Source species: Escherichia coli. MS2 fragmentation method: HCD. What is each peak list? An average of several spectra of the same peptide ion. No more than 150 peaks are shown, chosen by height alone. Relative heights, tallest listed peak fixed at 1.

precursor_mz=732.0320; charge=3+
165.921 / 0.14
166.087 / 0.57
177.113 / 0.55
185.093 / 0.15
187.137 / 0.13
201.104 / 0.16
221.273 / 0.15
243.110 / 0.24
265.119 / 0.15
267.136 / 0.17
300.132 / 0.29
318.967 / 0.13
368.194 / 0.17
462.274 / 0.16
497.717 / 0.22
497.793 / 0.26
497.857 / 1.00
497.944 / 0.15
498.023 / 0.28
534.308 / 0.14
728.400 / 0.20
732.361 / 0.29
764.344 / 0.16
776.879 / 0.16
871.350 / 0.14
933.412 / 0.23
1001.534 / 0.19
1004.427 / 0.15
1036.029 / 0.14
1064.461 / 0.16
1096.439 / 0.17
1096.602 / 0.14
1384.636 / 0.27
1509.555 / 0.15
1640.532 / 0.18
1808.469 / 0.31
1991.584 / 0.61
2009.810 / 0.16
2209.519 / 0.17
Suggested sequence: NGAGIENYNFITTAGLKYTF [0.90]
Theoretical neutral mass: 2193.0742 Da; Explained intensity: 24%; Order not fixed by the main ion series: N1-A3, I5-N9, F10-I11, T12-A14, G15-Y18
Annotated peaks: 166.087 (y1+), 300.132 (b4+), 243.110 (b3+), 933.412 (b9+), 728.400 (y6+), 1001.534 (y9+), 267.136 (y2+), 462.274 (int(GLKY)), 1096.602 (y10-H2O+)